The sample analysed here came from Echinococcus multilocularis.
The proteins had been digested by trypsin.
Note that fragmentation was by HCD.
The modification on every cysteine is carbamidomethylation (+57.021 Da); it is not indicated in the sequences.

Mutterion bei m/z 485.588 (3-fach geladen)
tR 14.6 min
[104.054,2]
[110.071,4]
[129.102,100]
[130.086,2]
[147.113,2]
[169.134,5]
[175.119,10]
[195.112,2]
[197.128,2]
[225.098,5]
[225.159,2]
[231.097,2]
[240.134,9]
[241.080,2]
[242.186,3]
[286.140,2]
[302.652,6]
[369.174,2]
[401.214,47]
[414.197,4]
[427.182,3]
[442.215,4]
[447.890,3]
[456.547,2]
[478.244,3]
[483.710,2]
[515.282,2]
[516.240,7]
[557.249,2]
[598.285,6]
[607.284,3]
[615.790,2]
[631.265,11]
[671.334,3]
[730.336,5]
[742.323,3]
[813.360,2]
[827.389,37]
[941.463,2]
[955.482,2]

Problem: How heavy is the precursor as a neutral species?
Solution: Result 1453.742 Da; calc: (m/z − 1.00728) × 3.

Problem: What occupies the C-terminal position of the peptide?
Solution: It is arginine (R).

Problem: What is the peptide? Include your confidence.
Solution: LKEEKPVDDPER (99%)

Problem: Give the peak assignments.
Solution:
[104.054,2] unknown
[110.071,4] unknown
[129.102,100] unknown
[130.086,2] unknown
[147.113,2] unknown
[169.134,5] internal PV-CO
[175.119,10] y1
[195.112,2] unknown
[197.128,2] internal PV
[225.098,5] unknown
[225.159,2] b2-NH3
[231.097,2] unknown
[240.134,9] unknown
[241.080,2] unknown
[242.186,3] b2
[286.140,2] unknown
[302.652,6] unknown
[369.174,2] unknown
[401.214,47] y3
[414.197,4] y7(2+)
[427.182,3] internal PVDD
[442.215,4] unknown
[447.890,3] y11(3+)
[456.547,2] unknown
[478.244,3] y8(2+)
[483.710,2] unknown
[515.282,2] internal KEEK
[516.240,7] y4
[557.249,2] unknown
[598.285,6] y10-H2O(2+)
[607.284,3] y10(2+)
[615.790,2] unknown
[631.265,11] y5
[671.334,3] y11(2+)
[730.336,5] y6
[742.323,3] unknown
[813.360,2] unknown
[827.389,37] y7
[941.463,2] unknown
[955.482,2] y8